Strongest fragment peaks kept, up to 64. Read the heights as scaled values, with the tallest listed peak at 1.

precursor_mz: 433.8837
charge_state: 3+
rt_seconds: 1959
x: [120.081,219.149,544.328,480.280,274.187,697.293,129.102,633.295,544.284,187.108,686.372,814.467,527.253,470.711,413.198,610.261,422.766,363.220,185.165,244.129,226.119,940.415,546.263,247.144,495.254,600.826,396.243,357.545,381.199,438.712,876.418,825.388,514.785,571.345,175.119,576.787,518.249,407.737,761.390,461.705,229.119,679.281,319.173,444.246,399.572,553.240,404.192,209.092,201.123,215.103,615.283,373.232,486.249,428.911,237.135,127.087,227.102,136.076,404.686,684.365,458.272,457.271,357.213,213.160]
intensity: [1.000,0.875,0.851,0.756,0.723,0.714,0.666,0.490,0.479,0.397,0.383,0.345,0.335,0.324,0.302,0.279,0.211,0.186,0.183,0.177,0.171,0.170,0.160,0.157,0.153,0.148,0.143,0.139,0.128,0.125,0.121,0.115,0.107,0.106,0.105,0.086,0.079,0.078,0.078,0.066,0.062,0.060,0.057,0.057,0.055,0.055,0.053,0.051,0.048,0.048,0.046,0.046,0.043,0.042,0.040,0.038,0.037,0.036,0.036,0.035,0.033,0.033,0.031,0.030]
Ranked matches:
#1 FVIDKSGSM[Oxidation]SGR, probability 99%
Calculated monoisotopic mass: 1298.6289 Da | Bond coverage: 9 of 11 | Organism: Homo sapiens | Measured neutral mass: 1298.629 Da | Residues the ladder does not order: S8-M9, S10-G11
Annotation: 175.119: y1, 319.173: y3, 553.240: y5, 610.261: y6, 697.293: y7, 825.388: y8, 413.198: y8(2+), 940.415: y9, 470.711: y9(2+), 527.253: y10(2+), 576.787: y11(2+), 247.144: b2, 546.263: y6-64, 633.295: y7-64, 679.281: y7-18, 761.390: y8-64, 381.199: y8-64(2+), 404.192: y8-18(2+), 404.686: y8-17(2+), 876.418: y9-64, 438.712: y9-64(2+), 461.705: y9-18(2+), 495.254: y10-64(2+), 518.249: y10-18(2+), 219.149: a2, 357.213: internal IDK, 444.246: internal IDKS, 120.081: imm. F

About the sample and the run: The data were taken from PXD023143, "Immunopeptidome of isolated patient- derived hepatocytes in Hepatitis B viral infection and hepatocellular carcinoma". Material from Homo sapiens was analysed. Sample conditions: extract: HLA-I bound peptides (immunoprecipitation). No protease was added before measurement. Recorded with HCD fragmentation (instrument: Orbitrap Fusion Lumos).